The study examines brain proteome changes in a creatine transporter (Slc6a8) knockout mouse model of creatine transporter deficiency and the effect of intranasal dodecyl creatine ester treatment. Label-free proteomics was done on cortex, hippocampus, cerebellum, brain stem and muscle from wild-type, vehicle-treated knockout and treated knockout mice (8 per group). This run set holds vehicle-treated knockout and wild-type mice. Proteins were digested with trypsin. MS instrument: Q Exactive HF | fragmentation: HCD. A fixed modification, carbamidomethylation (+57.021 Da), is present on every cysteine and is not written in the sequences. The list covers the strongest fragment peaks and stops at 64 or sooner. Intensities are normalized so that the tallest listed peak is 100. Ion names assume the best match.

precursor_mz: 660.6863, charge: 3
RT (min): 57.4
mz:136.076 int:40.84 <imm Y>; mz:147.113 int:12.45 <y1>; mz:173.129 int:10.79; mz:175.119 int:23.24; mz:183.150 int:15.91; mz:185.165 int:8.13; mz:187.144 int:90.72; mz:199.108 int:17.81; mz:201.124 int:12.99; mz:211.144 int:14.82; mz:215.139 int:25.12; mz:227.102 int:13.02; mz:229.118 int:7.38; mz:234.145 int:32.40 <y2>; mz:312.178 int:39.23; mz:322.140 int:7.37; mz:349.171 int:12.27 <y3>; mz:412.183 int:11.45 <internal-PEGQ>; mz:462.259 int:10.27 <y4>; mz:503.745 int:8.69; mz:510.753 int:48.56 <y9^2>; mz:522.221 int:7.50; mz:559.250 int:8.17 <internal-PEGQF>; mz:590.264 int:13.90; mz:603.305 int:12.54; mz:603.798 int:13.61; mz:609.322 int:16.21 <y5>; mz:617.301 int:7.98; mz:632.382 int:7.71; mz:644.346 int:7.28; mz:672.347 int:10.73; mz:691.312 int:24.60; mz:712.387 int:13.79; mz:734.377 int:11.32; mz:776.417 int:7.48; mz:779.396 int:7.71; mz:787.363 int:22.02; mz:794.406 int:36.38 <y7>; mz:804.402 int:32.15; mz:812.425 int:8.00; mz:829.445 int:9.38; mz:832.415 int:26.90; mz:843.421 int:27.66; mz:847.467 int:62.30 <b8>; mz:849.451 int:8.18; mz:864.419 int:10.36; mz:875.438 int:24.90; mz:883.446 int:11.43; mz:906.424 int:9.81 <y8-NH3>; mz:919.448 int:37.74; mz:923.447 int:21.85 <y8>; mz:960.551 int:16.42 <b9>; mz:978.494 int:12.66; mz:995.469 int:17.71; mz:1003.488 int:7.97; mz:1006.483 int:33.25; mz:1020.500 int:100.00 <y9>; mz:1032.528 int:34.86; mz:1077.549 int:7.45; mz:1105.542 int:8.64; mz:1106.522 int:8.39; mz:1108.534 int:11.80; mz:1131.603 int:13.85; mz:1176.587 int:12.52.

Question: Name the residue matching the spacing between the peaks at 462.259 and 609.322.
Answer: The residue matching the gap of 147.063 is phenylalanine (F), residue mass 147.068.

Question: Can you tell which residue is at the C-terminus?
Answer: It is lysine (K).

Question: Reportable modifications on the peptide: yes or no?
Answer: No modifications to list.

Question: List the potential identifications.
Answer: YKVLNASAIPEGQFIDSK
Probability correct: 99%
Apparently also in the isolation window: VEVRPMMYVALTYDHR [z=3] - 175.119 -> y1; 229.118 -> b2; 312.178 -> y2; 590.264 -> y4; 691.312 -> y5; 804.402 -> y6; 843.421 -> b7; 875.438 -> y7; 1006.483 -> b8; 1176.587 -> b10